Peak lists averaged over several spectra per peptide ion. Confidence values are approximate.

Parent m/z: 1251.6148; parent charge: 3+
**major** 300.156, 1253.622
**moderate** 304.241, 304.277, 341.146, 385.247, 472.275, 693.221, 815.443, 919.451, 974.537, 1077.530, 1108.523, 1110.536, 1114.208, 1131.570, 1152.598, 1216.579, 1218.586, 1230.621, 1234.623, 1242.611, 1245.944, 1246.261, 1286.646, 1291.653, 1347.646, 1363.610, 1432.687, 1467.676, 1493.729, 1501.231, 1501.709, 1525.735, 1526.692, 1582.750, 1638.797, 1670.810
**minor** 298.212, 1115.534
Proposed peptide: VAEIPELHAVSEFIHFAC(+57.02)TSEDIN(+0.98)NLSHALM(+15.99)LK - 30% or VAEIPELHAVSEFIHFAC(+57.02)TSEDINN(+0.98)LSHALM(+15.99)LK - 30%
Annotation (first sequence): b3 300.156, y7 815.443, y32^3 1218.586, y21-H2O^2 1230.621, prec-NH3^3 1245.944, prec-NH3^3 M+1 1246.261, y23^2 1347.646, y25^2 1432.687, y26^2 1501.231, y26^2 M+1 1501.709, y29-CH4SO^2 1638.797, y29^2 1670.810

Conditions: Material from Escherichia coli was analysed. Method used for fragmentation: HCD.